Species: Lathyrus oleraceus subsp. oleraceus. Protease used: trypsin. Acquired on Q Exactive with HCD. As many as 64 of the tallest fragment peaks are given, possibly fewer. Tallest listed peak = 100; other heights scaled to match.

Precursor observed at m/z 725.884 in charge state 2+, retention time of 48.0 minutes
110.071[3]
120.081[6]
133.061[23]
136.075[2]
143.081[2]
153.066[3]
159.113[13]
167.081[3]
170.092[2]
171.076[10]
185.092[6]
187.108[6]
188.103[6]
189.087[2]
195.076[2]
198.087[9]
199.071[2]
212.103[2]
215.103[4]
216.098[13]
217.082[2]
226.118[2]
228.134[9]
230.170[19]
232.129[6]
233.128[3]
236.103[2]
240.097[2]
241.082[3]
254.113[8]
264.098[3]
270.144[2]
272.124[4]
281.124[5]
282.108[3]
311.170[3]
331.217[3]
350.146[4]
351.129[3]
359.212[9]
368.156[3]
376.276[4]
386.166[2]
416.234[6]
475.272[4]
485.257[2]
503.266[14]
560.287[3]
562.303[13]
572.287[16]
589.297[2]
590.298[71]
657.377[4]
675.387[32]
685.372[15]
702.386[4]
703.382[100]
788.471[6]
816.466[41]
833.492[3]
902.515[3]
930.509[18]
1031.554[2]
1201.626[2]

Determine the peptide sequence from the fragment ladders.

With m/z 725.884 and charge 2+, the precursor has a neutral mass of 1449.753 Da.

b-ion ladder, read starting at the N-terminus, from a single proton (1.007):
b1 359.212: +358.205 = E with the terminal +229.16
b2 416.234: +57.022 = G
b3 503.266: +87.032 = S
b4 590.298: +87.032 = S
b5 703.382: +113.084 = L/I
b6 816.466: +113.084 = L/I
b7 930.509: +114.043 = N
b8 1031.554: +101.045 = T
Whole peptide (MH+, less water) minus the last b ion: 401.20 = a stretch that the mass alone does not identify

Partial sequence: (+229.16)-EGSSLLNT{401.20}. Mass does not tell L from I, so L stands for either.

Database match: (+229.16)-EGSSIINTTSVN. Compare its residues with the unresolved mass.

401.20 = TSVN (calculated 401.191)
Whole peptide: calculated 1449.751 Da, measured 1449.753.

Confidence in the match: 99%
Peaks accounted for: b5 = 703.382, b4 = 590.298, b6 = 816.466, a5 = 675.387, y1 = 133.061, intact tag = 230.170, b7 = 930.509, b4-H2O = 572.287, b5-H2O = 685.372, b3 = 503.266, internal NT = 216.098, internal SV-CO = 159.113, a4 = 562.303, internal TS-H2O = 171.076, b1 = 359.212, internal NT-H2O = 198.087, internal IN = 228.134, a6 = 788.471, internal NT-CO = 188.103, b2 = 416.234, internal SV = 187.108, y2 = 232.129, y2-NH3 = 215.103, a3 = 475.272, a7 = 902.515, a1 = 331.217, b10-H2O = 1201.626, b3-H2O = 485.257, b8 = 1031.554, internal TS = 189.087